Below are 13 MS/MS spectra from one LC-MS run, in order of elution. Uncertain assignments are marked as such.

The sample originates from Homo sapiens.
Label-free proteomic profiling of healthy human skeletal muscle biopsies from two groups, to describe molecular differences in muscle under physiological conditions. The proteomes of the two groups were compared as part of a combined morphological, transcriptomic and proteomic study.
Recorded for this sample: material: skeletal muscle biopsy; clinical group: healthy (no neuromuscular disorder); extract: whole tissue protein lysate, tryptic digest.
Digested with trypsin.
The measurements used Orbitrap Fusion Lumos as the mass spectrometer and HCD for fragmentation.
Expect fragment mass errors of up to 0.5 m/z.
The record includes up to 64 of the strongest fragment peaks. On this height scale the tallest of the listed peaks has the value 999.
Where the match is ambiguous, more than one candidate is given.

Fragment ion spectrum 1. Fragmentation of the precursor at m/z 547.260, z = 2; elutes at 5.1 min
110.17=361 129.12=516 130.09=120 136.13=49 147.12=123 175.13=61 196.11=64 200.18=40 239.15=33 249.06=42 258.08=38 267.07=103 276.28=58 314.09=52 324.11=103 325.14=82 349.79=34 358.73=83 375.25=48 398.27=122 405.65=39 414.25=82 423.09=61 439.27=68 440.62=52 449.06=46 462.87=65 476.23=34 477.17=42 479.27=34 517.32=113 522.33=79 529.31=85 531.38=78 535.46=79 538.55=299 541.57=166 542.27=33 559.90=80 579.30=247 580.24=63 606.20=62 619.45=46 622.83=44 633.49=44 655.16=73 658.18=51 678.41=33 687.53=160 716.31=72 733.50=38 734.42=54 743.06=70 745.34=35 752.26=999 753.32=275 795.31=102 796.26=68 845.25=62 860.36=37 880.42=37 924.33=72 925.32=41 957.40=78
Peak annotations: no ion series assigned
Peptide call: not identified

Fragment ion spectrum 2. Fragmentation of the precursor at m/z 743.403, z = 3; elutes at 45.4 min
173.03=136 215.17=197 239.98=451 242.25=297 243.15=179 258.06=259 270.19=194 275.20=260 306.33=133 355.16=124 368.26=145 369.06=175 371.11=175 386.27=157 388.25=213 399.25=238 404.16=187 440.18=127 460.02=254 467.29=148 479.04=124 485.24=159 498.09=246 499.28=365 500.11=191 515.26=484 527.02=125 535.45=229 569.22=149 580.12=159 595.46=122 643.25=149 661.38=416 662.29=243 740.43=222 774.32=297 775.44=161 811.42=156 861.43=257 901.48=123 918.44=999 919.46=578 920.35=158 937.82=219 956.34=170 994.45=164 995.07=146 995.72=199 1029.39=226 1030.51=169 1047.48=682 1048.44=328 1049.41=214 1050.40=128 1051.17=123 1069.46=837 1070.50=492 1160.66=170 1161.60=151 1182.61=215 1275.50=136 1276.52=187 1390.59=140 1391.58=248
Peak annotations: no ion series assigned
Peptide call: not identified

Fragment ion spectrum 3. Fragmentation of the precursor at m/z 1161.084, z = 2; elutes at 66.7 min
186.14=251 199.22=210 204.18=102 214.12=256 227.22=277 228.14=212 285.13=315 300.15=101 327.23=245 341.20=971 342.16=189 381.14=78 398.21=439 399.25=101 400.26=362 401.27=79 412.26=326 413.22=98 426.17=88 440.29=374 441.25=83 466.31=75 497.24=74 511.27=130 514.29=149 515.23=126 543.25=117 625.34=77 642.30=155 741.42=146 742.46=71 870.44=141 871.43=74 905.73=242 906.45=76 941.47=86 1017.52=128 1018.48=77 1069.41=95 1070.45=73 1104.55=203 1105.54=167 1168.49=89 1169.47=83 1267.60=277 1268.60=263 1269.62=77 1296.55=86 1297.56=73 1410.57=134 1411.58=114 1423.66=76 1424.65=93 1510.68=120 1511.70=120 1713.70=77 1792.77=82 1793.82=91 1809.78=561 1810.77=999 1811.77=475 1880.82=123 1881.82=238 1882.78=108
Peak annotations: no ion series assigned
Peptide call: unassigned

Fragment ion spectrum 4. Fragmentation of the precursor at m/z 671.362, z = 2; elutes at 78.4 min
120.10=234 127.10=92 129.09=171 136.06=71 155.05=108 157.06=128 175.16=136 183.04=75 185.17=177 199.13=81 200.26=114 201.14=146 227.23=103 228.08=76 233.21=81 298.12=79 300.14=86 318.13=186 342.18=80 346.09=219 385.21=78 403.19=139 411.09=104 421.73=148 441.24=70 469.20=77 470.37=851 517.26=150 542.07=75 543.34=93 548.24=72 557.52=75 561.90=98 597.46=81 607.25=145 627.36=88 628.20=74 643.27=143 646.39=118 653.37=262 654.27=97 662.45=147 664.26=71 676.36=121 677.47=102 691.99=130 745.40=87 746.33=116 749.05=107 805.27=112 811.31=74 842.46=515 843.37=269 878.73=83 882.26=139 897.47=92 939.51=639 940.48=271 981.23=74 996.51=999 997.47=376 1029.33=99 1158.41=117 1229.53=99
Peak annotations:
175.16: y1
517.26: y4
646.39: y5
745.40: y6
842.46: y7
421.73: y7(2+)
939.51: y8
470.37: y8(2+)
996.51: y9
233.21: b2
346.09: b3
403.19: b4
157.06: y1-18
385.21: b4-18
318.13: a3
662.45: precursor-18(2+)
120.10: imm F
843.37: y7+i
940.48: y8+i
997.47: y9+i
Peptide call: [Formyl]-FGIGPPVETIQR - probable

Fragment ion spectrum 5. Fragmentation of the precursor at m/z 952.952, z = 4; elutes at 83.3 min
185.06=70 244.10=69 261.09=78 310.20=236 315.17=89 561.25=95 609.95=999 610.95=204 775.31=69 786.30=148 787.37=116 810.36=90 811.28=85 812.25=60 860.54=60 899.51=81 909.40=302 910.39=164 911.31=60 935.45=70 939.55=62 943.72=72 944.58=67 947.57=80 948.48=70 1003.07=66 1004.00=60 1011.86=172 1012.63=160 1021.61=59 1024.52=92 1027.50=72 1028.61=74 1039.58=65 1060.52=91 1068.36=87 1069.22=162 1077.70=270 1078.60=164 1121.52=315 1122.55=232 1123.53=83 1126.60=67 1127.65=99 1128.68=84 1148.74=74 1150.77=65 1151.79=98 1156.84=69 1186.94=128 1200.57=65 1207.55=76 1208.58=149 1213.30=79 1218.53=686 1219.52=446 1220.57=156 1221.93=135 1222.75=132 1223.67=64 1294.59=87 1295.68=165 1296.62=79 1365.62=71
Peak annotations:
310.20: y2
810.36: y7
909.40: y8
1024.52: y9
1121.52: y10
561.25: y10(2+)
1218.53: y11
609.95: y11(2+)
1365.62: y12
261.09: b2
775.31: b7
1060.52: b9
1207.55: b10
1294.59: b11
1077.70: b18(2+)
1186.94: b20(2+)
1221.93: b21(2+)
1295.68: b22(2+)
1200.57: y11-18
1003.07: b17-18(2+)
1068.36: b18-18(2+)
1011.86: b17(2+) or y26(3+)
910.39: y8+i
1122.55: y10+i
1219.52: y11+i
Peptide call: EMLTTQAERFSKEEVDQMFAAFPPDVTGNLDYK as its M+1 isotope - probable

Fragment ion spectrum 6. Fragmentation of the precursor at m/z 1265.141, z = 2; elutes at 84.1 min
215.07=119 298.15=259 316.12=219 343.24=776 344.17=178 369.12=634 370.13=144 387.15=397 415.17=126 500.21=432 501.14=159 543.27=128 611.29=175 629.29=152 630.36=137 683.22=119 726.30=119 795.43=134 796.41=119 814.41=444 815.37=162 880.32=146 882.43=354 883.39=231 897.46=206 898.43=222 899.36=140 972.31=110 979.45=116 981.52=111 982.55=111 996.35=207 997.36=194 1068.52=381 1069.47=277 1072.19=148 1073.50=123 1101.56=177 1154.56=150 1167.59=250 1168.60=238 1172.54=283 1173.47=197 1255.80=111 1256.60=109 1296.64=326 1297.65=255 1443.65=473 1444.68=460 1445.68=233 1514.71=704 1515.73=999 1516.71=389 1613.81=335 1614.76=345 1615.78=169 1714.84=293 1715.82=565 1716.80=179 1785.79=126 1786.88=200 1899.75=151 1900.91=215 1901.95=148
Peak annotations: no ion series assigned
Peptide call: none found

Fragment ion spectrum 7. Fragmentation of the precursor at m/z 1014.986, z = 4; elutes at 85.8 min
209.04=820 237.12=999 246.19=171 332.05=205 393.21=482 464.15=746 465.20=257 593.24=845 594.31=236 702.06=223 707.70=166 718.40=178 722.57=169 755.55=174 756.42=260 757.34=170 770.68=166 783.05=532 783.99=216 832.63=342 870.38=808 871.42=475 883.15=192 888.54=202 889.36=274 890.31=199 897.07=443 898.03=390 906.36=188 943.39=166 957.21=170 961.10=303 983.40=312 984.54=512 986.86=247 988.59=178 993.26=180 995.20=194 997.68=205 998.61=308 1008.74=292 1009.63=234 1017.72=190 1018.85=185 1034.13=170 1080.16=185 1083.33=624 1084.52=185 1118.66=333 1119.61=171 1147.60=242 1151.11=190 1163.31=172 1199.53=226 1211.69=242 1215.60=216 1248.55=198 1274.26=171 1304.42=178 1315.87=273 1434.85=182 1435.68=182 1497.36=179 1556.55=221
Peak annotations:
246.19: y2
393.21: y3
464.15: y4
593.24: y5
756.42: y6
870.38: y7
983.40: y8
1274.26: y34(3+)
237.12: b2
718.40: b13(2+)
783.05: b14(2+)
832.63: b15(2+)
897.07: b16(2+)
961.10: b17(2+)
1017.72: b18(2+)
1083.33: b19(2+)
722.57: b19(3+)
1118.66: b20(2+)
1147.60: b21(2+)
889.36: b24(3+)
1304.42: b35(3+)
1008.74: b18-18(2+)
209.04: a2
465.20: y4+i
594.31: y5+i
871.42: y7+i
Peptide call: HVLATLGERLTEDEVEKLMAGQEDSNGC[Trioxidation]INYEAFVK - likely

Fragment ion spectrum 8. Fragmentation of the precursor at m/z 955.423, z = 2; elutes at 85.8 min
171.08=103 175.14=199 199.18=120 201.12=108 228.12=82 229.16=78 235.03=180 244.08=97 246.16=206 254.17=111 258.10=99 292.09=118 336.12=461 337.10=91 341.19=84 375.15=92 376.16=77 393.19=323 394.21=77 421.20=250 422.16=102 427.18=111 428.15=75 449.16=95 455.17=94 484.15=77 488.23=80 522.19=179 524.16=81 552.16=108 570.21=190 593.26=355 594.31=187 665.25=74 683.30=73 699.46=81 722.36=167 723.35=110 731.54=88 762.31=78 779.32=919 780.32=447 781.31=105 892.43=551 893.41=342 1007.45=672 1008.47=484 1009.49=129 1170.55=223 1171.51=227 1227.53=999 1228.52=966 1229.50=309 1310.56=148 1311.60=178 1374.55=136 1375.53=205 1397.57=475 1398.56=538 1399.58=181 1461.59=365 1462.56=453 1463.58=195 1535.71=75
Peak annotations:
175.14: y1
246.16: y2
393.19: y3
522.19: y4
593.26: y5
722.36: y6
779.32: y7
892.43: y8
1007.45: y9
1170.55: y10
1227.53: y11
1374.55: y12
1461.59: y13
731.54: y13(2+)
336.12: b3
449.16: b4
683.30: b6
228.12: y2-18
375.15: y3-18
762.31: y7-17
665.25: b6-18
421.20: a4
394.21: y3+i
780.32: y7+i
893.41: y8+i
1008.47: y9+i
1228.52: y11+i
Peptide call: AC[Trioxidation]LISM[Oxidation]GYDLGEAEFAR - probable

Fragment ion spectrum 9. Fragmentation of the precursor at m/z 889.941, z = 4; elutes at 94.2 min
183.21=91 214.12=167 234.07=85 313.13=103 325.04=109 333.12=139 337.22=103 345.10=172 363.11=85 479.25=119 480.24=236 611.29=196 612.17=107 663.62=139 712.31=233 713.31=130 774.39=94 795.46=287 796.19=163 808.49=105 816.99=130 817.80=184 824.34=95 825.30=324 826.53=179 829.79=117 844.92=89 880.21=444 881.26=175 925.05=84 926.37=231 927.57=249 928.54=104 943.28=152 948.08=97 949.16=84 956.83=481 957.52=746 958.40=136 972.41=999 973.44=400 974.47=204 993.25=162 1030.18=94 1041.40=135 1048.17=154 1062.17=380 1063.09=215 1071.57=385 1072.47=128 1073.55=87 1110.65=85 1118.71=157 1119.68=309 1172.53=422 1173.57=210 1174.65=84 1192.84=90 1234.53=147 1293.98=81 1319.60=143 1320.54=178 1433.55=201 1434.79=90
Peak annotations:
333.12: y3
480.24: y4
611.29: y5
712.31: y6
825.30: y7
972.41: y8
1071.57: y9
1172.53: y10
1319.60: y11
774.39: y13(2+)
214.12: b2
313.13: b3
926.37: b8
1041.40: b9
880.21: b15(2+)
956.83: b17(2+)
1062.17: b19(2+)
1119.68: b20(2+)
948.08: b17-18(2+)
1110.65: b20-18(2+)
1234.53: b22-18(2+)
713.31: y6+i
973.44: y8+i
1072.47: y9+i
1173.57: y10+i
Peptide call: VNVKNEEIDEM[Oxidation]IKEAPGPIN[Deamidated]FTVFLTMFGEK - likely / VNVKNEEIDEM[Oxidation]IKEAPGPINFTVFLTMFGEK as its M+1 isotope - unlikely

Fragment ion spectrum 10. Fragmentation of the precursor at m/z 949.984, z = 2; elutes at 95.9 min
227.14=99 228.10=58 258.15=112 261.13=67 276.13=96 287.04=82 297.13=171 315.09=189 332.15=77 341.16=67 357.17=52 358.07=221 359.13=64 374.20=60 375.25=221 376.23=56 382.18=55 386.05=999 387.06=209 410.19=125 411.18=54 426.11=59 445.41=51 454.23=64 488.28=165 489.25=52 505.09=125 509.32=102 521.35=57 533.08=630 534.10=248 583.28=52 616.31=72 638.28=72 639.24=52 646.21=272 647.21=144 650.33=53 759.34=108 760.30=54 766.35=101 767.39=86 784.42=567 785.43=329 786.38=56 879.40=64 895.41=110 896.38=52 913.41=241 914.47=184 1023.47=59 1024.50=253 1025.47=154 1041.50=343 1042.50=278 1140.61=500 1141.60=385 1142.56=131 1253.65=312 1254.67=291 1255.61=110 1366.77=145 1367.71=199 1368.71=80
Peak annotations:
276.13: y2
375.25: y3
488.28: y4
616.31: y5
784.42: y7
913.41: y8
1041.50: y9
521.35: y9(2+)
1140.61: y10
1253.65: y11
1366.77: y12
315.09: b2
386.05: b3
533.08: b4
646.21: b5
759.34: b6
258.15: y2-18
357.17: y3-18
766.35: y7-18
895.41: y8-18
1023.47: y9-18
1024.50: y9-17
297.13: b2-18
287.04: a2
358.07: a3
505.09: a4
376.23: y3+i
387.06: b3+i
489.25: y4+i
534.10: b4+i
647.21: b5+i
760.30: b6+i
785.43: y7+i
1025.47: y9-17+i
1042.50: y9+i
1141.60: y10+i
1254.67: y11+i
Peptide call: C[Trioxidation]YAFLLVQEPAQIVEK - probable

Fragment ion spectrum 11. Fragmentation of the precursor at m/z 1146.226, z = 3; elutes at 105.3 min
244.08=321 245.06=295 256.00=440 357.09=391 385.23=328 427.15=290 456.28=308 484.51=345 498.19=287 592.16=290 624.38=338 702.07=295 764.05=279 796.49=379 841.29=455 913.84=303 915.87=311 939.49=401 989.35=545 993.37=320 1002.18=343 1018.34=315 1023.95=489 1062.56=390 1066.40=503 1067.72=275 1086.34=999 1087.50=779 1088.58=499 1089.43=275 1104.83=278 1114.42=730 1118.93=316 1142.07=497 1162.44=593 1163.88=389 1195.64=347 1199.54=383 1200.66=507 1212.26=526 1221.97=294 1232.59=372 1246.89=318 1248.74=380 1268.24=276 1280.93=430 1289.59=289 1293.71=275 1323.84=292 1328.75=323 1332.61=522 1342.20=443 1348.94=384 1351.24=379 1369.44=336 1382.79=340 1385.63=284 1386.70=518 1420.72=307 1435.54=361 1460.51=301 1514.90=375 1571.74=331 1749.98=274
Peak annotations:
427.15: y3
498.19: y4
841.29: y7
1200.66: y10
1386.70: y12
1162.44: y20(2+)
1348.94: y23(2+)
1018.34: y27(3+)
256.00: b3
385.23: b4
456.28: b5
1114.42: b11
1118.93: b21(2+)
1289.59: b24-18(2+)
Peptide call: AALEAINGFNLFGNQGC[Carbamidomethyl]SWSVIFVDLDAHN[Deamidated]R - probable

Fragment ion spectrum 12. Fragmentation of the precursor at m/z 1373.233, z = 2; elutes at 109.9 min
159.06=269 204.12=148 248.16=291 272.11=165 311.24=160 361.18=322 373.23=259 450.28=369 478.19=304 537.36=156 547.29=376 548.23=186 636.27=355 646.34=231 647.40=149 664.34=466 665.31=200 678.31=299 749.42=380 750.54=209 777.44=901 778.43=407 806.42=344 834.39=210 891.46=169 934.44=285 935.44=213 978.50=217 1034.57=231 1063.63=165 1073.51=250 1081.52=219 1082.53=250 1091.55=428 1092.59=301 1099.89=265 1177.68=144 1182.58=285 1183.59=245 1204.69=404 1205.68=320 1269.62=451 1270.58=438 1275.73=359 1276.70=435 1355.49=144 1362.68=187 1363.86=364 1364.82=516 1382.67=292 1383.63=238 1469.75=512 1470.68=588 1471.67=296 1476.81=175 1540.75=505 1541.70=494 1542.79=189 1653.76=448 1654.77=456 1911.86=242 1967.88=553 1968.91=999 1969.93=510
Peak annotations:
248.16: y2
547.29: y4
678.31: y5
806.42: y6
934.44: y7
1081.52: y8
1182.58: y9
1269.62: y10
1382.67: y11
1469.75: y12
1540.75: y13
1653.76: y14
1967.88: y18
478.19: b4
664.34: b5
777.44: b6
834.39: b7
891.46: b8
978.50: b9
1091.55: b10
1204.69: b11
1275.73: b12
1362.68: b13
646.34: b5-18
1073.51: b10-18
450.28: a4
749.42: a6
1063.63: a10
361.18: y3 or b3-18
1363.86: precursor-18(2+)
159.06: imm W
665.31: b5+i
778.43: b6+i
935.44: y7+i
1092.59: b10+i
1183.59: y9+i
1205.68: b11+i
1270.58: y10+i
1383.63: y11+i
1470.68: y12+i
1541.70: y13+i
1654.77: y14+i
Peptide call: KYSVWIGGSILASLSTFQQMWITK as its M+1 isotope - confident

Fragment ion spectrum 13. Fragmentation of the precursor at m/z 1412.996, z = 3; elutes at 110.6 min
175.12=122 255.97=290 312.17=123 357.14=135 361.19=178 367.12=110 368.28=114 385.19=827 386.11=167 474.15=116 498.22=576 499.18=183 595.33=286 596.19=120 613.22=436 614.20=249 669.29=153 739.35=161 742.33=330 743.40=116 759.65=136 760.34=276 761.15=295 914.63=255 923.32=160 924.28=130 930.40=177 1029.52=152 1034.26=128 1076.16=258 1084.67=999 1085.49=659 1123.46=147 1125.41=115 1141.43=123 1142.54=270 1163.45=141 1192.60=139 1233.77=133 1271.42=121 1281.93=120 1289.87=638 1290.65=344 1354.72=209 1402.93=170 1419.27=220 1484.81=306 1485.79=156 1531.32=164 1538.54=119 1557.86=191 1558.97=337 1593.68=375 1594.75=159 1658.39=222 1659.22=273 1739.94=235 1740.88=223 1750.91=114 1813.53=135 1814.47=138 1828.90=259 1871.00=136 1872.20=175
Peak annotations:
175.12: y1
312.17: y2
669.29: y5
930.40: y7
1029.52: y8
1142.54: y9
914.63: y15(2+)
1084.67: y18(2+)
761.15: y19(3+)
1289.87: y22(2+)
1557.86: y26(2+)
1593.68: y27(2+)
255.97: b2
385.19: b3
498.22: b4
613.22: b5
760.34: b6
923.32: b7
1123.46: b9
1354.72: b23(2+)
1419.27: b24(2+)
367.12: b3-18
742.33: b6-18
357.14: a3
1141.43: b19(2+) or y19(2+)
386.11: b3+i
499.18: b4+i
743.40: b6-18+i
Peptide call: [Formyl]-LNEIDFYEAFMEEPVTIPDKPNSEEEIVNFVEEHR - likely